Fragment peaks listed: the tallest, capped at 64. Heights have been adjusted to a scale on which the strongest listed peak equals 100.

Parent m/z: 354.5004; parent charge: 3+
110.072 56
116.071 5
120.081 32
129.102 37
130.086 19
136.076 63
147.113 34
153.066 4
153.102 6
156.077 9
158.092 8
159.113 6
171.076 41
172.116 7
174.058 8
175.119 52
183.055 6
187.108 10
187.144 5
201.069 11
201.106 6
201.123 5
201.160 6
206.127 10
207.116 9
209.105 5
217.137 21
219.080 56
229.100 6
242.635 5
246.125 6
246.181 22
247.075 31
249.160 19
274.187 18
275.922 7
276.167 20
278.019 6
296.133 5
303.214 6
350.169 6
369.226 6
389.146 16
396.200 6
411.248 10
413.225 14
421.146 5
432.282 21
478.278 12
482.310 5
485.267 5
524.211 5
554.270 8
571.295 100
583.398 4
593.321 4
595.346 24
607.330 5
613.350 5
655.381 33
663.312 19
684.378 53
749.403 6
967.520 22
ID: MDMLSAHTR [0.99]
Modified residues: none; Theoretical neutral mass: 1060.4794 Da; Bond coverage: 7 of 8; Measured neutral mass: 1060.479 Da
Peak annotations: immonium H = 110.072, y1-NH3 = 158.092, y1 = 175.119, y3^2+ = 207.116, a2 = 219.080, y4^2+ = 242.635, b2 = 247.075, y2 = 276.167, int. SAH = 296.133, y3-NH3 = 396.200, y3 = 413.225, y5-NH3 = 554.270, y5 = 571.295, y6 = 684.378

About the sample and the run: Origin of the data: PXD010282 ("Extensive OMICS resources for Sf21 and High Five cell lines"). Organisms in this study: Spodoptera frugiperda and Trichoplusia ni. Experimental condition: strain: Sf21; material: cells; extract: tryptic peptides, high pH reversed-phase prefractionated; method: MaxQuant Andromeda peak list, HCD FTMS. Digestion enzyme: trypsin. Fragments with a clear isotope pattern were recalculated as singly charged ions.